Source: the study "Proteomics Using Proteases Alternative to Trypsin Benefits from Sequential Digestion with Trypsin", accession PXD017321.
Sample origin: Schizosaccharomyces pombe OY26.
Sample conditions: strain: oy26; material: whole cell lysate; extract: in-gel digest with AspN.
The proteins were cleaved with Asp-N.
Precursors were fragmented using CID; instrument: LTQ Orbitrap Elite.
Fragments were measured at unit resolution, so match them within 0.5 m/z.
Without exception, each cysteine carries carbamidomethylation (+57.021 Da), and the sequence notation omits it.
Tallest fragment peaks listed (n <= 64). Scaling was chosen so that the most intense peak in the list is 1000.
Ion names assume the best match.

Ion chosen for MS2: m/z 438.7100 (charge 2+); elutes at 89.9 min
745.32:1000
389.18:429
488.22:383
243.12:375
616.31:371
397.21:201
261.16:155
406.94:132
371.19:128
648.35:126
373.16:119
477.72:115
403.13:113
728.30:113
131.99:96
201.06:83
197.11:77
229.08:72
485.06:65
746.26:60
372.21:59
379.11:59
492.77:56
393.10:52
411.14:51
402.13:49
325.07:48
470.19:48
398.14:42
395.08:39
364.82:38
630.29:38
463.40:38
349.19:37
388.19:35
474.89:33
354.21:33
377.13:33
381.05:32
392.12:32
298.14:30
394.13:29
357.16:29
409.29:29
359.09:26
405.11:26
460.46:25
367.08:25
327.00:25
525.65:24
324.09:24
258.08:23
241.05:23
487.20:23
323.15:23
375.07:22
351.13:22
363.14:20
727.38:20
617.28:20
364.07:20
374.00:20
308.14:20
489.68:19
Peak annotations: 131.99: y1 +L | 261.16: y2 +E | 648.35: y5 +CVQ | 229.08: b2 +DL | 616.31: b5 +CVQ | 745.32: b6 +E | 243.12: y2-H2O | 630.29: y5-H2O | 727.38: b6-H2O | 728.30: b6-NH3 | 201.06: a2 | 371.19: b3-H2O or y3-H2O | 389.18: y3 or b3 | 488.22: y4 or b4 | 617.28: b5+i | 746.26: b6+i
Peptide call: DLCVQEL
How sure: confident
Formula: C36H61N9O14S; Bond coverage: 3 of 6; Protein's organism: Schizosaccharomyces pombe